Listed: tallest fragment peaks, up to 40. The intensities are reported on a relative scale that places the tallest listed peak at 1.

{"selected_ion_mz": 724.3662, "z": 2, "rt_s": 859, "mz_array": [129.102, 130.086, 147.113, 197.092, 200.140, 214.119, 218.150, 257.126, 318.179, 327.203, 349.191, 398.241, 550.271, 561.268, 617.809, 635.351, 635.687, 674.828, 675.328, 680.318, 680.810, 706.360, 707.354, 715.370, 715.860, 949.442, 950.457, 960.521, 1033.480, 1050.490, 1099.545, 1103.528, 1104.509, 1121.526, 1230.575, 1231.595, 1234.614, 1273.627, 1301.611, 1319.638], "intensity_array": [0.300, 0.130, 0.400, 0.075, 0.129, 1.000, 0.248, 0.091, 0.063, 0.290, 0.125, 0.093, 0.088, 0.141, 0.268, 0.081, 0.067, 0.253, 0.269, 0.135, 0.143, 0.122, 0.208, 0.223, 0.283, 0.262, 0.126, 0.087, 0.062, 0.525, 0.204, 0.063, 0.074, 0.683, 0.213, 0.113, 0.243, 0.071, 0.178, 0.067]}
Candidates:
  VNIATGEREEMAK: firm
Molecular formula: C59H102N18O22S
Calculated mass: 1446.7137 Da
Precursor mass error: +2.9 ppm
Bond coverage: 8 of 12
Species: Cellulophaga lytica
Cleavage: one end was not made by the enzyme
Order taken from the database: G6-E10
Identified fragments: b2 214.119 | y10 1121.526 | y9 1050.490 | y1 147.113 | y1-H2O 129.102 | b3 327.203 | precursor-NH3²⁺ 715.860 | y12²⁺+i 675.328 | y11²⁺ 617.809 | y8 949.442 | y12²⁺ 674.828 | y2 218.150 | y11 1234.614 | b11 1230.575 | b10 1099.545 | b12 1301.611 | y10²⁺ 561.268 | y1-NH3 130.086 | y2-H2O 200.140 | y3 349.191 | b4 398.241 | b10²⁺ 550.271 | b2-NH3 197.092 | y10-NH3 1104.509 | a12 1273.627 | y10-H2O 1103.528

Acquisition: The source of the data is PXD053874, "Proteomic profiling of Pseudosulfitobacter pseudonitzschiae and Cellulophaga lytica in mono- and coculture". The study's record names Cellulophaga lytica and Pseudosulfitobacter pseudonitzschiae. Sample details: material: cells from agar colonies; medium: RMAR agar (1.2% agar). Digestion was done with trypsin. The peptide ions were fragmented by HCD; the mass spectrometer was Orbitrap Exploris 480.